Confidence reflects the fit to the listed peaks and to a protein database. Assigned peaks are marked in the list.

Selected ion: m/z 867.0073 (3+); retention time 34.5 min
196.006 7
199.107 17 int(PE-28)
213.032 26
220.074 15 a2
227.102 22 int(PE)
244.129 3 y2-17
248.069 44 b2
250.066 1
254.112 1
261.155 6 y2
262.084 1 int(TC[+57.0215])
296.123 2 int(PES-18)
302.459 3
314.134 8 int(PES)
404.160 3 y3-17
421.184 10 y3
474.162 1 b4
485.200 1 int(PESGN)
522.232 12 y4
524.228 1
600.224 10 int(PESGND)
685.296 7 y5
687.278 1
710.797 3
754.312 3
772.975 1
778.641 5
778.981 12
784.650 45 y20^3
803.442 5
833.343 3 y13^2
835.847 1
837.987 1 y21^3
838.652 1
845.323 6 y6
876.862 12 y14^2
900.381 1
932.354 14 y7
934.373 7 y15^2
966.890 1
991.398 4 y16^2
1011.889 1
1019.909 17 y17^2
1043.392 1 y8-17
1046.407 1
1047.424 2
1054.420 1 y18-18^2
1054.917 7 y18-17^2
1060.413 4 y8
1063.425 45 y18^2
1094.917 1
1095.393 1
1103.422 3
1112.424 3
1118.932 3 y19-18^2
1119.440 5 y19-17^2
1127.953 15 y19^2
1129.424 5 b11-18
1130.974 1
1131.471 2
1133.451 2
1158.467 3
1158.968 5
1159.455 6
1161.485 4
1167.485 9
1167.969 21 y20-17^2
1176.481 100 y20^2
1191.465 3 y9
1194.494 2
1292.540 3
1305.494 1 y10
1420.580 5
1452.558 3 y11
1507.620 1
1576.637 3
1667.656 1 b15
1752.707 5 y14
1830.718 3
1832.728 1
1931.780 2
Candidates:
1) SC[+57.0215]PESGNDSGRFNMQSC[+57.0215]YTC[+57.0215]NK | almost certain, 99%
PTMs: carbamidomethylation on C2, carbamidomethylation on C17 and carbamidomethylation on C20 | Calculated mass: 2597.9992 Da | Matched intensity: 78% | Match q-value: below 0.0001 | Protein's organism: Nasonia vitripennis | Measured neutral mass: 2598.000 Da | Order not fixed by the main ion series: G10-R11, N21-K22

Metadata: The sample was taken from Nasonia vitripennis. Protease: trypsin. The experiment used Q Exactive HF as its mass spectrometer.